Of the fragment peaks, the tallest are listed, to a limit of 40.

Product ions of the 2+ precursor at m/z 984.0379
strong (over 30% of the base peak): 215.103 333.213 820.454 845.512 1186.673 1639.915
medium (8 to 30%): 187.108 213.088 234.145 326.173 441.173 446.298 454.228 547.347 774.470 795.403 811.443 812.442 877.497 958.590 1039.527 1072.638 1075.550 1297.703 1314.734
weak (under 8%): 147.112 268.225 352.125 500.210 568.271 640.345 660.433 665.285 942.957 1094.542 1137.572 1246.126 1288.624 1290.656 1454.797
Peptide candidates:
#1 DVIPDLQNNIANLTIVSK (confidence 90%)
Precursor error: -6.2 ppm
Share of listed intensity explained: 78%
Bonds covered: 14 of 17
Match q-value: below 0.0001
Source protein: Prefoldin subunit 2 (pfd-2, Q9N5M2)
Protein positions: 79-96
Marked peaks:
147.112 y1
187.108 a2
213.088 internal PD
215.103 b2
234.145 y2
326.173 internal IPD
333.213 y3
446.298 y4
454.228 internal PDLQ
547.347 y5
568.271 internal PDLQN
660.433 y6
774.470 y7
811.443 y15-18^2+
820.454 y15^2+
845.512 y8
958.590 y9
1072.638 y10
1186.673 y11
1290.656 b12-17
1297.703 y12-17
1314.734 y12
1639.915 y15

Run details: The sample was taken from Caenorhabditis elegans. Experimental condition: material: whole worms; extract: tryptic digest of worm lysate. Proteins were digested with trypsin. The mass spectrometer was Q Exactive.